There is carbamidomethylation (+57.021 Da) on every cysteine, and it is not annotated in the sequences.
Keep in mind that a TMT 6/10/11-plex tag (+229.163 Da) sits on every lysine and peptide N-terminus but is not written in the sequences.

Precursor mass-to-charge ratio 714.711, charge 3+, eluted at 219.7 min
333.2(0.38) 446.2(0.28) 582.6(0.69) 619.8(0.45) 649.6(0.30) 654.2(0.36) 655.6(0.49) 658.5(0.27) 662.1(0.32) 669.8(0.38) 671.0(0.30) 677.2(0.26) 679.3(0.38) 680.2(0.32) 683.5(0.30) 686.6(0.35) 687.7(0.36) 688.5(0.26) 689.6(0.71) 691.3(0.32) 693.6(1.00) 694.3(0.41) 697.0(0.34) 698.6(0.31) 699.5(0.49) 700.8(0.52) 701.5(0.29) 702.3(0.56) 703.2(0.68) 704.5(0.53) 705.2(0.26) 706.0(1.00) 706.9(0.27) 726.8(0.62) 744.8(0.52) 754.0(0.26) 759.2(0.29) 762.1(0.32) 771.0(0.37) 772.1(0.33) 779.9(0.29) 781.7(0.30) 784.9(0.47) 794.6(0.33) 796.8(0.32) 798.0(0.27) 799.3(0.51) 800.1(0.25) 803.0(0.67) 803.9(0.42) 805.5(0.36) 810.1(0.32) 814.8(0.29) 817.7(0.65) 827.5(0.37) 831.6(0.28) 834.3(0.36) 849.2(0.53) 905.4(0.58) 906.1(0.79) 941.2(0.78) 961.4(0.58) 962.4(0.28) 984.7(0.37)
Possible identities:
1. AMTTFLSSLGAQCVIASR (0.90)
Mods: only the fixed ones
Molecular formula: C89[13C]4H157N24[15N]O28S2
Calculated monoisotopic mass: 2141.1176 Da
Matched intensity: 20%
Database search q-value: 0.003
From protein: 2,4-dienoyl-CoA reductase [(3E)-enoyl-CoA-producing], mitochondrial (Decr1, Q64591)
Order not shown by the fragments: A1-T3, T4-L9, C13-V14
Identified fragments: 333.2 y3 | 446.2 y4 | 705.2 y6 | 961.4 y9 | 805.5 y15²⁺ | 619.8 b10²⁺ | 655.6 b11²⁺ | 849.2 b14²⁺ | 905.4 b15²⁺ | 941.2 b16²⁺ | 984.7 b17²⁺ | 962.4 y9+i

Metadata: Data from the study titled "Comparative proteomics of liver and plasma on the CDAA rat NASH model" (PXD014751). The sample material stems from Rattus norvegicus. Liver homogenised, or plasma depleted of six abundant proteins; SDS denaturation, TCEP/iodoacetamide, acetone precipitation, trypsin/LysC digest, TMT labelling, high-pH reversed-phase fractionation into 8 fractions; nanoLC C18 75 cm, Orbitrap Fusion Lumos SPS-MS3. Recorded for this sample: strain: Han Wistar (RjHan:WI); time: 12 weeks on diet; diet: CDAA and CSAA animals mixed in one TMT plex. Protease for the digest: trypsin. Measured on Orbitrap Fusion Lumos (CID). Low-resolution MS/MS; allow 0.5 m/z on fragment masses.